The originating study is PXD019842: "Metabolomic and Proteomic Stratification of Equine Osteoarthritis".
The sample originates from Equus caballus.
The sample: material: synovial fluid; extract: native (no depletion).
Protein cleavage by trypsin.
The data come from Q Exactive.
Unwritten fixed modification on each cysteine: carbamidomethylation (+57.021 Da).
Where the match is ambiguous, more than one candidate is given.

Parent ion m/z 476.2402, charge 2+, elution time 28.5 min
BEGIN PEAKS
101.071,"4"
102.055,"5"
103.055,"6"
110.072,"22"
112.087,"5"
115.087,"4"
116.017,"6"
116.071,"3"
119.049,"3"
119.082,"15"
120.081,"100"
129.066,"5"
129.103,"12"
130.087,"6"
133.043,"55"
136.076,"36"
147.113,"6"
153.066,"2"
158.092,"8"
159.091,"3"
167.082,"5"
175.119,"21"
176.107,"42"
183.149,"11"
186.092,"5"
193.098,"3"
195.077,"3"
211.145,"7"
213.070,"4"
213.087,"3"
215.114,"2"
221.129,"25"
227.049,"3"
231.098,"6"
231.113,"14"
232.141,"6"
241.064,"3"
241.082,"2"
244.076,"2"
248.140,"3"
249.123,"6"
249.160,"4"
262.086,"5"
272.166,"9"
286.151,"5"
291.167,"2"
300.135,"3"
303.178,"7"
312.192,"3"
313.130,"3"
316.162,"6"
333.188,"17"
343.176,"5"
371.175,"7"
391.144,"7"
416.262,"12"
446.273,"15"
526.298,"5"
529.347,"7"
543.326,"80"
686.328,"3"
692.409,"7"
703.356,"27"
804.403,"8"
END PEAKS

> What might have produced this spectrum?
1. FTCPLTGR | 0.99

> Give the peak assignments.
{"175.119": "y1", "232.141": "y2", "333.188": "y3", "446.273": "y4", "543.326": "y5", "272.166": "y5²⁺", "703.356": "y6", "804.403": "y7", "249.123": "b2", "158.092": "y1-NH3", "215.114": "y2-NH3", "316.162": "y3-NH3", "526.298": "y5-NH3", "686.328": "y6-NH3", "343.176": "y6-H2O²⁺", "231.113": "b2-H2O", "391.144": "b3-H2O", "221.129": "a2", "183.149": "int. PL-CO", "211.145": "int. PL", "244.076": "int. TC-H2O", "262.086": "int. TC", "312.192": "int. PLT", "371.175": "int. CPL", "112.087": "immonium R-NH3", "120.081": "immonium F", "133.043": "immonium C(cam)"}

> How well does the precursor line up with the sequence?
Referenced to the computed m/z of 476.2395, the error is +1.5 ppm.

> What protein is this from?
Beta-2-glycoprotein 1 (APOH, F6Z041), residues 64 to 71.

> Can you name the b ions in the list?
b2.